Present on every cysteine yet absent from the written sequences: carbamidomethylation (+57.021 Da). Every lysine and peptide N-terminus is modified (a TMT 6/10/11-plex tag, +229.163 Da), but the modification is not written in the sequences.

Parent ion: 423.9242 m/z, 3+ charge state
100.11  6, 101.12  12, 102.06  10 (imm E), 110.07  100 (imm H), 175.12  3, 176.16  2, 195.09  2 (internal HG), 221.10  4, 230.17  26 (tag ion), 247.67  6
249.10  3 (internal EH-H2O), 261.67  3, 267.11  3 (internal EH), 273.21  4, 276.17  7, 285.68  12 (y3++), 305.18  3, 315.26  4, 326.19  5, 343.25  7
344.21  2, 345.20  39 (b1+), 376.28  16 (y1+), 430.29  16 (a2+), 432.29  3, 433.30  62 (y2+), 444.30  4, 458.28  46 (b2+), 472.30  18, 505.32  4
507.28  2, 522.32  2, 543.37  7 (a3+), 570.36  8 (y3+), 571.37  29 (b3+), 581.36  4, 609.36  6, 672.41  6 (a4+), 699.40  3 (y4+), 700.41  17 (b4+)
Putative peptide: DLLEHGK
Certainty: 99%
Modifications: only the fixed ones
Calculated monoisotopic mass: 1268.7494 Da
Source protein: Junctional sarcoplasmic reticulum protein 1 (Jsrp1, Q3MI48)
Location: 301-307

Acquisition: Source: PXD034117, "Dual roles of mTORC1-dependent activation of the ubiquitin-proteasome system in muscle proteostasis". Sample source (organism): Mus musculus. Sample conditions: material: skeletal muscle. Enzymatic digestion was performed using trypsin. For these measurements the instrument was Q Exactive HF.